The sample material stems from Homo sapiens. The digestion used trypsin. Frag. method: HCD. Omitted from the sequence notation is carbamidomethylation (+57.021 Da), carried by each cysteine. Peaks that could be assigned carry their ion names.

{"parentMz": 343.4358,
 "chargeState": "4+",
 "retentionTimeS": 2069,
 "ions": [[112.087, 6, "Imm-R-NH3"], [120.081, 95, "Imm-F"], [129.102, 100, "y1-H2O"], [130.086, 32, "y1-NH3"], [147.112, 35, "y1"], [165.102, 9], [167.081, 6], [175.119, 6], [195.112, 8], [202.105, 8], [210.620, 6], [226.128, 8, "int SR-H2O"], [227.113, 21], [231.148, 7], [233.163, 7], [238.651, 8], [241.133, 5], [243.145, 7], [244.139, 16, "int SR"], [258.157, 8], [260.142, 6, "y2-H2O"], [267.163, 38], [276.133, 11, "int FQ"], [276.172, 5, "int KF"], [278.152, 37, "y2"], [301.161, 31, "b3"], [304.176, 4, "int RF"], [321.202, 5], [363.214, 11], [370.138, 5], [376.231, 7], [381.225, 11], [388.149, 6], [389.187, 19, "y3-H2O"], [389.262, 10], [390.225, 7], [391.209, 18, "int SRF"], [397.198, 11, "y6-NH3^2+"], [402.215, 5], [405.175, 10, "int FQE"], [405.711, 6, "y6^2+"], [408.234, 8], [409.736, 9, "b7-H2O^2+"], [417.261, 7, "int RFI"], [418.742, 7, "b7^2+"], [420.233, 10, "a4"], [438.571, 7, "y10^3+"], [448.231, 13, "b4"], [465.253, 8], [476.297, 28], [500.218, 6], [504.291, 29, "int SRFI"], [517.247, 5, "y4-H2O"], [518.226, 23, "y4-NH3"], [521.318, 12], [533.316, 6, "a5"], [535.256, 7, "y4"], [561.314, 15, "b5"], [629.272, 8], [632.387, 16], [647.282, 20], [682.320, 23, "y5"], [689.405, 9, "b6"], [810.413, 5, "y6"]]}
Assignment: GSRFIKFQEMK (confidence 0.99)
PTMs: none
Monoisotopic mass: 1369.7176 Da
Share of listed intensity explained: 67%
Cleavages seen: 8 of 10
From protein: DNA replication licensing factor MCM7 (MCM7, P33993)
Position in protein: 226-236
Observed mass: 1369.714 Da